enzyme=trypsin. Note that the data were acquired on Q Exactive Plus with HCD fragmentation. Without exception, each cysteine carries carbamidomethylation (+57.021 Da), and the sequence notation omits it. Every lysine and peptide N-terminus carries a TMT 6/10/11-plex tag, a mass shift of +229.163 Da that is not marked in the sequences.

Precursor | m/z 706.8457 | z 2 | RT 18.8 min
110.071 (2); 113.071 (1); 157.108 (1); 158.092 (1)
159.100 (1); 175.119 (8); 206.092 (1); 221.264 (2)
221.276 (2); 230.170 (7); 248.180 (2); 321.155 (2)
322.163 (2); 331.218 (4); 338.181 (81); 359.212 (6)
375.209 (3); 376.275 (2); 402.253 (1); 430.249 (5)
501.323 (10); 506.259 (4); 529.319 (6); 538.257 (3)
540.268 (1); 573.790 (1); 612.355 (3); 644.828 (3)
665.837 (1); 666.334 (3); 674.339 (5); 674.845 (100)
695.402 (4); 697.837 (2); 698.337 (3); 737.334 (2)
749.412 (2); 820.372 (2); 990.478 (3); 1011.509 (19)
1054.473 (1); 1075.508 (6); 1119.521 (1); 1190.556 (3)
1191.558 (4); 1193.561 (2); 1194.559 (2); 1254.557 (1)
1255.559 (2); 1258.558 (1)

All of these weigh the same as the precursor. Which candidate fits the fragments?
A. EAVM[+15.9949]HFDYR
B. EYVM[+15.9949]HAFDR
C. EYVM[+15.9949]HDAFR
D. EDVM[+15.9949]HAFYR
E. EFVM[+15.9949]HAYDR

Best fit: A

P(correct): 99%
Annotated peaks: 674.845 [parent-CH4SO++]; 338.181 [y2]; 1011.509 [b7-CH4SO]; 501.323 [a3]; 175.119 [y1]; 230.170 [whole tag]; 1075.508 [b7]; 529.319 [b3]; 359.212 [b1]; 430.249 [b2]; 331.218 [a1]; 612.355 [b4-CH4SO]; 990.478 [y8-CH4SO]; 698.337 [parent-NH3++]; 538.257 [b7++]; 749.412 [b5-CH4SO]; 321.155 [y2-NH3]; 697.837 [parent-H2O++]; 820.372 [y6-CH4SO]; 737.334 [y5]; 110.071 [Imm-H]; 402.253 [a2]; 157.108 [y1-H2O]; 1054.473 [y8]; 158.092 [y1-NH3]